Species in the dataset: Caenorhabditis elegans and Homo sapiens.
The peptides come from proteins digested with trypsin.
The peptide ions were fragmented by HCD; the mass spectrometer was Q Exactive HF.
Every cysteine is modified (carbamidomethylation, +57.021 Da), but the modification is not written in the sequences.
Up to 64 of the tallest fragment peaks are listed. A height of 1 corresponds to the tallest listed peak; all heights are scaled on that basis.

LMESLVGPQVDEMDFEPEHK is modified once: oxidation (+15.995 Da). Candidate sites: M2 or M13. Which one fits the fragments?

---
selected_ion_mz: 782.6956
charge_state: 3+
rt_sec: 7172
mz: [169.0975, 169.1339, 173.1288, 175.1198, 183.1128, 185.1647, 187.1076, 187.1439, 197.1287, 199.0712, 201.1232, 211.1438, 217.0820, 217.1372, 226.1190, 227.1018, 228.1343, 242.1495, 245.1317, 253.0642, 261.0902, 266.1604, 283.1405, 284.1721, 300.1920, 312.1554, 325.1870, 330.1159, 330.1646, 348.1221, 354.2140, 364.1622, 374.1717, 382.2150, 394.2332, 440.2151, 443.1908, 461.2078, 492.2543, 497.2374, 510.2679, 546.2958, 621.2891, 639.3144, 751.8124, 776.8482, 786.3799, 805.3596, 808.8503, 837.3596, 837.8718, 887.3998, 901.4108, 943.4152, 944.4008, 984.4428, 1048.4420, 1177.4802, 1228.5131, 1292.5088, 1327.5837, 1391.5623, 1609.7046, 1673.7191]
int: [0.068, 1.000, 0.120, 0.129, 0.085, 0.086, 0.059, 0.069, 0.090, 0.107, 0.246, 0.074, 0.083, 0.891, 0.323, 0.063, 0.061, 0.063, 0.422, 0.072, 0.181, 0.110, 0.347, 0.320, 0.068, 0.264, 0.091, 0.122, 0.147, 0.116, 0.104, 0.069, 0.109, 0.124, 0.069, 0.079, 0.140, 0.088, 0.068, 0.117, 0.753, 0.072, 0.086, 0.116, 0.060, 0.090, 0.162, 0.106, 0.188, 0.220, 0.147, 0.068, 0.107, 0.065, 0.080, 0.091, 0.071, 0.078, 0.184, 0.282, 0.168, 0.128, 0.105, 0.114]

The observation of b2 at 245.1317, y14++ at 837.3596 and y10 at 1292.5088 is consistent with M13 and inconsistent with M2. Position of the modification: M13. Written out: LMESLVGPQVDEM[+15.9949]DFEPEHK.

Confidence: firm
Interpreted peaks: 284.1721 = y2; 510.2679 = y4; 639.3144 = y5; 786.3799 = y6; 901.4108 = y7; 1048.4420 = y8; 1177.4802 = y9; 1292.5088 = y10; 808.8503 = y13++; 1673.7191 = y14; 837.3596 = y14++; 245.1317 = b2; 374.1717 = b3; 461.2078 = b4; 266.1604 = y2-H2O; 492.2543 = y4-H2O; 984.4428 = y8-CH4SO; 1228.5131 = y10-CH4SO; 1327.5837 = y11-CH4SO; 751.8124 = y12-NH3++; 776.8482 = y13-CH4SO++; 805.3596 = y14-CH4SO++; 443.1908 = b4-H2O; 217.1372 = a2; 173.1288 = internal SL-CO; 183.1128 = internal SL-H2O; 199.0712 = internal ES-H2O; 201.1232 = internal SL; 217.0820 = internal ES; 226.1190 = internal PQ; 227.1018 = internal EP; 228.1343 = internal QV; 261.0902 = internal ME; 283.1405 = internal GPQ; 300.1920 = internal SLV; 312.1554 = internal ESL-H2O; 325.1870 = internal PQV; 330.1646 = internal ESL; 348.1221 = internal MES; 364.1622 = internal PEH; 440.2151 = internal PQVD